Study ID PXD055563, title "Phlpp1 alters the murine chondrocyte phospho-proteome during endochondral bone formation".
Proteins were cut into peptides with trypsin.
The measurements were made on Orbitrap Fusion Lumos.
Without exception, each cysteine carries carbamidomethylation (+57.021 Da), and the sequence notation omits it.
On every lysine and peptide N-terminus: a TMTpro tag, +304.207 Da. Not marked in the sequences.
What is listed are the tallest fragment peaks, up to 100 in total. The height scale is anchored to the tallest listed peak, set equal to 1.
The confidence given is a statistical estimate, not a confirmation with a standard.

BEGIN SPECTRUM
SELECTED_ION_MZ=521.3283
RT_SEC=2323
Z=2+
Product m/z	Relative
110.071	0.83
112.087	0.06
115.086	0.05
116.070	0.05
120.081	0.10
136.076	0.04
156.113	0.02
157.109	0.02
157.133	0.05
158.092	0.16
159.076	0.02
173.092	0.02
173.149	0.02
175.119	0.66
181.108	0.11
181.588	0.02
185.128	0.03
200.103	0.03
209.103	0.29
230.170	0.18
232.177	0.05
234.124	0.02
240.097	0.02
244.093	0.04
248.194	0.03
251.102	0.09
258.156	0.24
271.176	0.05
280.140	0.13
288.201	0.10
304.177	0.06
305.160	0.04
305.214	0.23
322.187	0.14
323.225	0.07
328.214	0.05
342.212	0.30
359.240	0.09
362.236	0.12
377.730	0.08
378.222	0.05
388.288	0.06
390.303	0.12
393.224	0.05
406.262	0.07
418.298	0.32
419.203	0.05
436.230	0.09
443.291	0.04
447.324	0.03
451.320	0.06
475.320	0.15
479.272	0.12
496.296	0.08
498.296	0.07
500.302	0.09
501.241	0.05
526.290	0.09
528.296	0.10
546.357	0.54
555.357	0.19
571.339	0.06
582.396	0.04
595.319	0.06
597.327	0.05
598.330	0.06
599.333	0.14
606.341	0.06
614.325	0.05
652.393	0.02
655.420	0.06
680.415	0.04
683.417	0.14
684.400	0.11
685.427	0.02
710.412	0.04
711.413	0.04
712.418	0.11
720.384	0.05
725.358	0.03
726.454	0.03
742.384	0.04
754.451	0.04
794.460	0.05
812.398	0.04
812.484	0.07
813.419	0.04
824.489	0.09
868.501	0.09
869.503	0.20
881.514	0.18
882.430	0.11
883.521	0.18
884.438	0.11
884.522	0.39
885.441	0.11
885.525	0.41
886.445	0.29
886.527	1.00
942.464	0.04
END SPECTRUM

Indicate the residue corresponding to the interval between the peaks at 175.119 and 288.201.
For a gap of 113.082, the match is leucine or isoleucine (L/I), with residue mass 113.084.

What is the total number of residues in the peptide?
7 amino acid residues.

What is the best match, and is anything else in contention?
GLAHAIR, high

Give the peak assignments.
immonium H (110.071), immonium R-NH3 (112.087), y1-H2O (157.109), y1-NH3 (158.092), y1 (175.119), y2-NH3 (271.176), int(AHA) (280.140), y2 (288.201), tag ion (305.214), int(LAH) (322.187), b4 2+ (342.212), y3 (359.240), b1 (362.236), b5 2+ (377.730), int(LAHA) (393.224), a2 (447.324), b2 (475.320), y4-NH3 (479.272), y4 (496.296), b3 (546.357), a4 (655.420), y6 (680.415), b4 (683.417), a5 (726.454), b5 (754.451)

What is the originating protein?
Glutathione S-transferase Mu 4 (Gstm4, Q8R5I6), residues 12 to 18 (shared; other genes: 4).

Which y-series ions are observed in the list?
y1, y2, y3, y4 and y6.

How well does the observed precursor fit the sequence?
By calculation the m/z is 521.3281, which means an error of +0.5 ppm.

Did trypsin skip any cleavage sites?
None were missed.